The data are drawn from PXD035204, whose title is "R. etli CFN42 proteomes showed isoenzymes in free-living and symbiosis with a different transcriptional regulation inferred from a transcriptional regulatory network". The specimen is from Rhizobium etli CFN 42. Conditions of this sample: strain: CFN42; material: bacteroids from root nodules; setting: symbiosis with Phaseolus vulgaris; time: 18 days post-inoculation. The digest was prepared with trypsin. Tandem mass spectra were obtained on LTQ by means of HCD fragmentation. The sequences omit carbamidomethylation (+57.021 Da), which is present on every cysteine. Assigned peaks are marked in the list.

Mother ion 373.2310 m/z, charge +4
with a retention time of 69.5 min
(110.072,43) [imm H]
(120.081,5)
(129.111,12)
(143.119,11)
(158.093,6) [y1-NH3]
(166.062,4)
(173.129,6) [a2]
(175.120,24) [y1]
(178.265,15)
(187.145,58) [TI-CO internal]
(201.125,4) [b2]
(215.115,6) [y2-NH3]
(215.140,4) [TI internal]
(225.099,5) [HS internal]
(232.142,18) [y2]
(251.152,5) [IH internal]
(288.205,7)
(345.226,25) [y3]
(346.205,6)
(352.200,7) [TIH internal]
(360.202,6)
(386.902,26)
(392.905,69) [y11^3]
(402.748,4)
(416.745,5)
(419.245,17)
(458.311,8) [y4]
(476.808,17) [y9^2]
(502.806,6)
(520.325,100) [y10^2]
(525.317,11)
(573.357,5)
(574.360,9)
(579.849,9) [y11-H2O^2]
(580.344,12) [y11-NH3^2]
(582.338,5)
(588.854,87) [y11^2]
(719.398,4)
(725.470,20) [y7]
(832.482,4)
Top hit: VTIHSARPGLIIGR, probability 0.99
Modified residues: none
Elemental formula: C66H116N22O17
Theoretical neutral mass: 1488.8889 Da
Mass error: +4.0 ppm
Intensity explained: 77%
Bond coverage: 9 of 13
Source protein: Small ribosomal subunit protein uS3 (rpsC, Q2K9L0)
Location: 66-79
Protein's organism: Rhizobium etli
Measured neutral mass: 1488.895 Da
Order not shown by the fragments: V1-T2, A6-R7, P8-L10